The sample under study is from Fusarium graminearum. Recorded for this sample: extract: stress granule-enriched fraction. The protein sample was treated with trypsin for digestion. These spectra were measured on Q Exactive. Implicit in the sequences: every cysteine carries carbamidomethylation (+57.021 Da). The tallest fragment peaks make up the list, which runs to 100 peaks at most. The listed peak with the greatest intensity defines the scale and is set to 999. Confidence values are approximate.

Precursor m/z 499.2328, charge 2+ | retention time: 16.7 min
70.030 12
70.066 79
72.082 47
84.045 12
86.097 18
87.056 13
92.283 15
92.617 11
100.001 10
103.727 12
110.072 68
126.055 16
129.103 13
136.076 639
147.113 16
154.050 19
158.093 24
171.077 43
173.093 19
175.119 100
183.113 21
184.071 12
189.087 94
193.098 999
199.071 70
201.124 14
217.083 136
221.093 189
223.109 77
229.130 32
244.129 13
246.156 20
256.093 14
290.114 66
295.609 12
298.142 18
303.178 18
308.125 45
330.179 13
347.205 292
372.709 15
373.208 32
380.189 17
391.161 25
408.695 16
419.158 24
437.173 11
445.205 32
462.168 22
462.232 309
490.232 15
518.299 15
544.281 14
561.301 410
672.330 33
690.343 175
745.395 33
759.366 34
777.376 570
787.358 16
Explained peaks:
mz,ion
175.119,y(1)+
246.156,y(2)+
347.205,y(3)+
462.232,y(4)+
561.301,y(5)+
690.343,y(6)+
777.376,y(7)+
221.093,b(2)+
308.125,b(3)+
158.093,y(1)-NH3+
229.130,y(2)-NH3+
330.179,y(3)-NH3+
445.205,y(4)-NH3+
223.109,y(4)-NH3++
672.330,y(6)-H2O+
759.366,y(7)-H2O+
380.189,y(7)-H2O++
290.114,b(3)-H2O+
419.158,b(4)-H2O+
193.098,a(2)+
490.232,prec-H2O++
173.093,TA internal
189.087,SE-CO internal
199.071,SE-H2O internal
217.083,SE internal
72.082,imm. V
84.045,imm. E-H2O
136.076,imm. Y
Likeliest peptide: GYSEVDTAR [very high]
Monoisotopic mass: 996.4512 Da
Precursor error: -0.2 ppm
Explained intensity: 87%
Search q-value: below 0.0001
Source protein: NADP-dependent oxidoreductase domain-containing protein (FUG_LOCUS35082, A0A2H3FKB5)
Species: Gibberella zeae
Precursor neutral mass: 996.451 Da
Residues whose order the peaks leave open: G1-Y2